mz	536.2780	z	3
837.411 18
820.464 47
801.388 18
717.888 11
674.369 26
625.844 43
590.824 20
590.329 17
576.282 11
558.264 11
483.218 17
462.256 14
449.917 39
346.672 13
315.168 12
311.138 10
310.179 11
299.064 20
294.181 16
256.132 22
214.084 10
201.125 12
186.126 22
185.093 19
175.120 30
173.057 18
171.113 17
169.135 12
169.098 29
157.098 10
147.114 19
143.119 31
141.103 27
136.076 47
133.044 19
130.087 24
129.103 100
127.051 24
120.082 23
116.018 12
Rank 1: GDSPASSK(+57.02)PVSINYK, probability 70%
Observed mass: 1605.812 Da
Peaks accounted for:
837.411 18 [?]
820.464 47 [y7]
801.388 18 [?]
717.888 11 [y13(2+)]
674.369 26 [y12(2+)]
625.844 43 [y11(2+)]
590.824 20 [?]
590.329 17 [y10(2+)]
576.282 11 [?]
558.264 11 [?]
483.218 17 [?]
462.256 14 [?]
449.917 39 [y12(3+)]
346.672 13 [?]
315.168 12 [internal-SIN]
311.138 10 [?]
310.179 11 [y2]
299.064 20 [?]
294.181 16 [?]
256.132 22 [internal-SPA]
214.084 10 [?]
201.125 12 [?]
186.126 22 [?]
185.093 19 [?]
175.120 30 [?]
173.057 18 [b2]
171.113 17 [?]
169.135 12 [?]
169.098 29 [?]
157.098 10 [?]
147.114 19 [y1]
143.119 31 [?]
141.103 27 [?]
136.076 47 [Imm-Y]
133.044 19 [?]
130.087 24 [y1-NH3]
129.103 100 [y1-H2O]
127.051 24 [?]
120.082 23 [?]
116.018 12 [?]

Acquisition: Sample organism: Mus musculus. Experimental condition: strain: AML12; material: extracellular vesicles from hepatocyte conditioned medium; genotype: wild type; medium: serum-free medium; time: 48 h conditioning; extract: ultracentrifugation EV pellet. Enzyme used for proteolysis: trypsin. Recorded on Q Exactive.